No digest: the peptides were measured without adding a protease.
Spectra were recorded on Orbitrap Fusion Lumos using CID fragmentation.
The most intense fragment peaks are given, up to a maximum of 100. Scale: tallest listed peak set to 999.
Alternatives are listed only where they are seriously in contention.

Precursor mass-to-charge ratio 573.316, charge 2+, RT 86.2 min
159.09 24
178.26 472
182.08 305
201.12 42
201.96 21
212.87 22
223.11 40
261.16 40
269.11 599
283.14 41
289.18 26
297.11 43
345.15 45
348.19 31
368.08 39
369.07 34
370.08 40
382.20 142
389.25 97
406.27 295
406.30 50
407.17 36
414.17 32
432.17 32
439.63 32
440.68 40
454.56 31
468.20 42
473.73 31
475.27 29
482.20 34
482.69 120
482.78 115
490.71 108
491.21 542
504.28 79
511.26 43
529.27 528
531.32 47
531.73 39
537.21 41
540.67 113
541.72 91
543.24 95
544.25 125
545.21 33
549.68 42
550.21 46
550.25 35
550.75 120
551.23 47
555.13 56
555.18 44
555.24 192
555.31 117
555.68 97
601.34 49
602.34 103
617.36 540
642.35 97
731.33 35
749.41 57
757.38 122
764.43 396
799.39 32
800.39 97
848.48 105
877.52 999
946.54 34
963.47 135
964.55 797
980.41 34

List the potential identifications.
1. KFLDLFLSY (confidence 0.99)

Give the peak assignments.
y1+ 182.08, LS internal 201.12, FL internal 261.16, y2+ 269.11, FLS internal 348.19, y3+ 382.20, b3+ 389.25, b8++ 482.78, b4+ 504.28, y4-H2O+ 511.26, y4+ 529.27, b5+ 617.36, y5+ 642.35, y6+ 757.38, b6+ 764.43, b7+ 877.52, b8-H2O+ 946.54, b8+ 964.55